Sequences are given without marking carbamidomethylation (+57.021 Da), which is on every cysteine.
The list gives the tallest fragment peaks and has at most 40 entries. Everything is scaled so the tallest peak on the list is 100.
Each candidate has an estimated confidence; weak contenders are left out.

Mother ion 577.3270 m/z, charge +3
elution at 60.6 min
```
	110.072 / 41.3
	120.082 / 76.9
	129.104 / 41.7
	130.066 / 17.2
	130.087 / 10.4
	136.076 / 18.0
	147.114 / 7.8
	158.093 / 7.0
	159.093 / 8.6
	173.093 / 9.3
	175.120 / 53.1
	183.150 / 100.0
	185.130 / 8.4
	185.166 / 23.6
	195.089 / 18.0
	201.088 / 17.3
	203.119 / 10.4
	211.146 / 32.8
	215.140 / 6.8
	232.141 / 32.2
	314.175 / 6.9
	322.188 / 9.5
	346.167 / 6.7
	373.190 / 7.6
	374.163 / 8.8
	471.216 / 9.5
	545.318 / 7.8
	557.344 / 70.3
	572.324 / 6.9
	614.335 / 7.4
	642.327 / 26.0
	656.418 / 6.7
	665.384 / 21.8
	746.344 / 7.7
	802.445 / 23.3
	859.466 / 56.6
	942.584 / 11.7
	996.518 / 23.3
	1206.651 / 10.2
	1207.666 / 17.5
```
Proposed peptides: {"PLAELPLHGHMIVFR": 0.99}
Modified residues: none; Chemical formula: C81H128N22O18S; Monoisotopic mass: 1728.9498 Da; Share of listed intensity explained: 58%; Protein: Neuronal PAS domain-containing protein 1 (NPAS1, Q99742); Species: Homo sapiens; Precursor neutral mass: 1728.959 Da; Order not fixed by the main ion series: P1-L2, A3-L5, P6-L7, M11-V13
What each peak is: 110.072 -> imm H, 120.082 -> imm F, 158.093 -> y1-17, 173.093 -> int AE-28, 175.120 -> y1, 183.150 -> a2, 185.130 -> int LA, 195.089 -> int HG, 201.088 -> int AE, 211.146 -> b2, 314.175 -> int LAE, 322.188 -> y2, 665.384 -> y5, 802.445 -> y6, 859.466 -> y7, 996.518 -> y8, 1206.651 -> y10

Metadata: The sample comes from Homo sapiens. Fragmentation = HCD.